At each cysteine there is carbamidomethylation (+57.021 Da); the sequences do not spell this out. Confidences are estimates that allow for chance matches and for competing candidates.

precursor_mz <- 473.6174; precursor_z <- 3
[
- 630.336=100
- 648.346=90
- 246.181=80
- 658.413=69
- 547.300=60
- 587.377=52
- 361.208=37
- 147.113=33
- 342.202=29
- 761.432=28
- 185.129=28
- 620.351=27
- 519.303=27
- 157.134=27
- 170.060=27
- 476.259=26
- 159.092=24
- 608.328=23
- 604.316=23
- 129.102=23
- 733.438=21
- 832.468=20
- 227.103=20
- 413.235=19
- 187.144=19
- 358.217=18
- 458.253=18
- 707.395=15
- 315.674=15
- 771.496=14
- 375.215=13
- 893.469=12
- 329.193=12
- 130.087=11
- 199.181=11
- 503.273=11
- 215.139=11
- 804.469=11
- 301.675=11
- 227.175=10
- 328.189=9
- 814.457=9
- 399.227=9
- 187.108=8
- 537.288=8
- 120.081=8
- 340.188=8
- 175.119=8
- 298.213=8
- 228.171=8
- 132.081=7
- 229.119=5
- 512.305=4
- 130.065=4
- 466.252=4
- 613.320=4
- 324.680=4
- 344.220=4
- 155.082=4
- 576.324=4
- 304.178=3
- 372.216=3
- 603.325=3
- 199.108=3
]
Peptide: RFATATLALIDVK
Reliability: near certain
Modified residues: none | Chemical formula: C65H111N17O18 | Theoretical neutral mass: 1417.8293 Da | Precursor error: +0.8 ppm | Explained intensity: 78% | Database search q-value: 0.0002 | Neutral mass: 1417.830 Da | Order not shown by the fragments: R1-F2
Fragment ions:
120.081: immonium F
129.102: y(1)-H2O
130.087: y(1)-NH3
147.113: y(1)
157.134: internal LA-CO
185.129: internal LA
187.144: internal TL-CO
199.181: internal LI-CO
215.139: internal TL
227.175: internal LI
228.171: y(2)-H2O
229.119: internal ID
246.181: y(2)
298.213: internal LAL
304.178: b(2)
315.674: b(6)-H2O++
324.680: b(6)++
328.189: internal IDV
342.202: internal LID
361.208: y(3)
372.216: b(7)-H2O++
375.215: b(3)
413.235: internal ALID
458.253: b(4)-H2O
476.259: b(4)
519.303: a(5)
547.300: b(5)
587.377: y(5)
620.351: a(6)
630.336: b(6)-H2O
648.346: b(6)
658.413: y(6)
733.438: a(7)
761.432: b(7)
771.496: y(7)
804.469: a(8)
814.457: b(8)-H2O
832.468: b(8)

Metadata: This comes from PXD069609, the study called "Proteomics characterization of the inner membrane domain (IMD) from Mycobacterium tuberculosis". The specimen is from Mycobacterium tuberculosis TBR27. Proteins were cut into peptides with trypsin. Mass spectrometer: Q Exactive.